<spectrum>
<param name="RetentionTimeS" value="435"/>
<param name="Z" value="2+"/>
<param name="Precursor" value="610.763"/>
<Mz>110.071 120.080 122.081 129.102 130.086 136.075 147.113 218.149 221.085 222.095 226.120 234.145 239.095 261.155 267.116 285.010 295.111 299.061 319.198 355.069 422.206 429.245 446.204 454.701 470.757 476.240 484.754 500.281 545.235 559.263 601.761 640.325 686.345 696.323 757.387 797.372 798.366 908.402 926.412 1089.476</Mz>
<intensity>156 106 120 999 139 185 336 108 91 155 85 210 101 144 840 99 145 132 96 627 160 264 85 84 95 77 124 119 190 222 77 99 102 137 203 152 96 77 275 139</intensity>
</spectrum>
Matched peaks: H immonium (110.071) | y1-H2O (129.102) | y1-NH3 (130.086) | Y immonium (136.075) | y1 (147.113) | y2 (234.145) | a2 (267.116) | b2 (295.111) | y4 (422.206) | y8-H2O++ (454.701) | y5 (559.263) | p-H2O++ (601.761) | y6 (696.323) | y7 (797.372) | y8-H2O (908.402) | y8 (926.412) | y9 (1089.476)
Rank 1: MYETHHGMSK 0.99
Modifications: none; Formula: C51H77N15O16S2; Calculated mass: 1219.5114 Da; Explained intensity: 57%; Bonds covered: 8 of 9; Measured neutral mass: 1219.511 Da

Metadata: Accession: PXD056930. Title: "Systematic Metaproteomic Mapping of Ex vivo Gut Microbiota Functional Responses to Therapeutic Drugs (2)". Ex vivo fecal microbiota cultured with drugs; proteins trypsin-digested; label-free nanoLC-MS/MS on C18 tip column, 1 h gradient, Orbitrap Exploris 480, DDA top-15 HCD. The sample: organism: human gut metagenome; material: feces (ex vivo cultured gut microbiota). The peptides come from proteins digested with trypsin. Instrument: Orbitrap Exploris 480 (fragmentation by HCD).